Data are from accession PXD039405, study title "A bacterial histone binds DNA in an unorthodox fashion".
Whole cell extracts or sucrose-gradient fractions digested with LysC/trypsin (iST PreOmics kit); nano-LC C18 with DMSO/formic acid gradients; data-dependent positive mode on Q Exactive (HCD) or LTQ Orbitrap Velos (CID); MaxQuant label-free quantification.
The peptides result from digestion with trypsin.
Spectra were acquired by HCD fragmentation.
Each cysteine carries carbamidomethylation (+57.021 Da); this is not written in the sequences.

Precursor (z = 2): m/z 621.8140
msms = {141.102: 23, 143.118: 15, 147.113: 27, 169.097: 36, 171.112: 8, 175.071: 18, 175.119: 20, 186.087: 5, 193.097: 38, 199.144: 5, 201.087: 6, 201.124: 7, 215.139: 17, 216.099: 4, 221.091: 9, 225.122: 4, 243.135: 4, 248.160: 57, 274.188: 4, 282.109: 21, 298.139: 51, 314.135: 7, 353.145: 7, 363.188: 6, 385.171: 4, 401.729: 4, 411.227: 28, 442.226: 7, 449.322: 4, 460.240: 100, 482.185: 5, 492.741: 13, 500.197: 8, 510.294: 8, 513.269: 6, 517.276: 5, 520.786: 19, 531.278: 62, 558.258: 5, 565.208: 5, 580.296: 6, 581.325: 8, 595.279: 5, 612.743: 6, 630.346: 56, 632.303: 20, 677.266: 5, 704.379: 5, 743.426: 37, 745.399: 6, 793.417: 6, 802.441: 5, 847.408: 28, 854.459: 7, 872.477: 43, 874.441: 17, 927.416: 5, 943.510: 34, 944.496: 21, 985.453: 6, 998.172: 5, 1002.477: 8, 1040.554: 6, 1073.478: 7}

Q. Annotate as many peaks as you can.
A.
147.113: y1 +K
248.160: y2 +T
363.188: y3 +D
460.240: y4 +P
531.278: y5 +A
630.346: y6 +V
743.426: y7 +L
872.477: y8 +E
943.510: y9 +A
1040.554: y10 +P
520.786: y10^2
500.197: b5
442.226: y4-18
513.269: y5-18
854.459: y8-18
282.109: b3-18
353.145: b4-18
482.185: b5-18
595.279: b6-18
175.071: a2
141.102: int PA-28
143.118: int VA-28
169.097: int PA
171.112: int VA
201.087: int AE
215.139: int EL-28
225.122: int EL-18
243.135: int EL
298.139: int PAE
314.135: int PDT
385.171: int SPAE
411.227: int PAEL
510.294: int PAELV

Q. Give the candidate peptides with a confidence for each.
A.
* DSPAELVAPDTK, 0.99

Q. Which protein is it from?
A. Acetyl-CoA hydrolase/transferase family protein (Bd1620, Q6MMK7, Bdellovibrio bacteriovorus), residues 221 to 232.